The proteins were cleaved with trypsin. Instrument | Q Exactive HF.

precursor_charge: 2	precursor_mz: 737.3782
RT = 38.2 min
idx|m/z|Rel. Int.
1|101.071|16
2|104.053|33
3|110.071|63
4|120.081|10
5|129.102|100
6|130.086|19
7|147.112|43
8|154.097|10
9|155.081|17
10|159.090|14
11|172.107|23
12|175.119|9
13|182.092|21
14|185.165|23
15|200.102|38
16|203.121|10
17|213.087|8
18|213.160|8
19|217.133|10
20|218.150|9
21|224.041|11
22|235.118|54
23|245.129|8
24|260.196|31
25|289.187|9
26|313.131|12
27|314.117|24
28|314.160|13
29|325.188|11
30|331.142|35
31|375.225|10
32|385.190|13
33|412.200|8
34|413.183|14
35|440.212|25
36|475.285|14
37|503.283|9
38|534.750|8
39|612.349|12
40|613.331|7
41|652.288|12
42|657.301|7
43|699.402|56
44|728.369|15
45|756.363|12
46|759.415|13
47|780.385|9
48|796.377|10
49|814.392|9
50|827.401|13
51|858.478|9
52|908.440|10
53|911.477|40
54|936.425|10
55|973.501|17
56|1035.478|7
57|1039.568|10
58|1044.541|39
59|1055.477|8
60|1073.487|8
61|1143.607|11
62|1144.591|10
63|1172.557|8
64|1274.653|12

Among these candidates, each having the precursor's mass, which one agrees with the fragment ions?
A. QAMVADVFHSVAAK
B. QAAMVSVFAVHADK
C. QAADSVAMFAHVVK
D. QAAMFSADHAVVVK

Pick A, QAMVADVFHSVAAK. Compare the matched b and y ions: 13 for A, 4 for B, 3 for C and 3 for D.

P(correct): 0.99
Identified fragments:
| m/z | ion |
|---|---|
| 101.071 | a(1) |
| 104.053 | immonium M |
| 110.071 | immonium H |
| 120.081 | immonium F |
| 129.102 | y(1)-H2O |
| 130.086 | y(1)-NH3 |
| 147.112 | y(1) |
| 172.107 | a(2) |
| 182.092 | b(2)-H2O |
| 200.102 | b(2) |
| 218.150 | y(2) |
| 289.187 | y(3) |
| 313.131 | b(3)-H2O |
| 314.117 | b(3)-NH3 |
| 331.142 | b(3) |
| 412.200 | b(4)-H2O |
| 413.183 | b(4)-NH3 |
| 475.285 | y(5) |
| 534.750 | b(10)-H2O^2+ |
| 612.349 | y(6) |
| 728.369 | p-H2O^2+ |
| 759.415 | y(7) |
| 858.478 | y(8) |
| 973.501 | y(9) |
| 1044.541 | y(10) |
| 1143.607 | y(11) |
| 1274.653 | y(12) |
Likely also present: HPPFFSTMQVKPDPVQDIK, charge 3, m/z 737.71; its peaks: b(2) 235.118, y(2) 260.196, y(3) 375.225, y(4) 503.283, y(6) 699.402, y(8) 911.477, y(9) 1039.568, b(9) 1073.487, b(10) 1172.557